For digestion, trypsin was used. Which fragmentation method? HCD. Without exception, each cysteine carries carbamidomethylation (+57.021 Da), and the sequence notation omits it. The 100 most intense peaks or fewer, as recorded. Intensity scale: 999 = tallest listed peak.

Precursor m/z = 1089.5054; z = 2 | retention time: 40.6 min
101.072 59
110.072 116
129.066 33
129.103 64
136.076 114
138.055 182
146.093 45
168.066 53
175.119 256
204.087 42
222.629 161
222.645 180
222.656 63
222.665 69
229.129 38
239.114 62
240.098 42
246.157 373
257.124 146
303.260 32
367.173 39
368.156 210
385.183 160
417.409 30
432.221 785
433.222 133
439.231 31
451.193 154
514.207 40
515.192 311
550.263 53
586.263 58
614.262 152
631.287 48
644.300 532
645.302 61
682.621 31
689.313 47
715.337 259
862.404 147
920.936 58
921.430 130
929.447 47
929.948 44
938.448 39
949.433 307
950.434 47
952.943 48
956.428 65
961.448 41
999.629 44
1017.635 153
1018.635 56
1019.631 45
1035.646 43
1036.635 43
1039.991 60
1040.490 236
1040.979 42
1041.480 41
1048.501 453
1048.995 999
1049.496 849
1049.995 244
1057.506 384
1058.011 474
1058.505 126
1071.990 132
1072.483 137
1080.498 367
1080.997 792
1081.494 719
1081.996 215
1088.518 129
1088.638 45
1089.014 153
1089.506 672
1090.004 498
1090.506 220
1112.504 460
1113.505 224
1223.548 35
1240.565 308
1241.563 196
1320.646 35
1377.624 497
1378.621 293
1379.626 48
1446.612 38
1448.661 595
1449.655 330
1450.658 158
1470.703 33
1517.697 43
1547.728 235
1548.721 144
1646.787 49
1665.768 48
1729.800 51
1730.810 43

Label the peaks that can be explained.
175.12: y1 +R
246.16: y2 +A
432.22: y4 +GE
644.30: y6 +PD
715.34: y7 +A
862.40: y8 +F
949.43: y9 +S
1112.50: y10 +Y
1240.57: y11 +Q
1377.62: y12 +H
689.31: y12++
1448.66: y13 +A
1547.73: y14 +V
1646.79: y15 +V
961.45: y17++ +QM[Oxidation]
257.12: b2 +QQ
385.18: b3 +Q
631.29: b5 +M[Oxidation]V
938.45: b8 +VAH
1223.55: y11-NH3
929.45: y17-CH4SO++
952.94: y17-NH3++
239.11: b2-H2O
240.10: b2-NH3
367.17: b3-H2O
368.16: b3-NH3
514.21: b4-H2O
515.19: b4-NH3
614.26: b5-NH3
921.43: b8-NH3
1048.50: b9-H2O
1517.70: b13-NH3
101.07: a1
229.13: a2
1057.51: parent-CH4SO++
1080.50: parent-H2O++
1081.00: parent-NH3++
1089.51: parent++
110.07: immonium H
136.08: immonium Y
433.22: y4 13C
645.30: y6 13C
929.95: y17-CH4SO++ 13C
950.43: y9 13C
1058.01: parent-CH4SO++ 13C
1058.51: parent-CH4SO++ 13C2
1081.49: parent-NH3++ 13C
1082.00: parent-NH3++ 13C2
1090.00: parent++ 13C
1090.51: parent++ 13C2
1113.51: y10 13C
1241.56: y11 13C
1378.62: y12 13C
1379.63: y12 13C2
1449.66: y13 13C
1450.66: y13 13C2
1548.72: y14 13C

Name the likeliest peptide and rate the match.
1. QQQM[Oxidation]VVAHQYSFAPDGEAR (confidence 0.99)

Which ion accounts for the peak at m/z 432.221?
m/z: 432.221 | Ion: y4 | Description: the last 4 residues (GEAR), charge 1+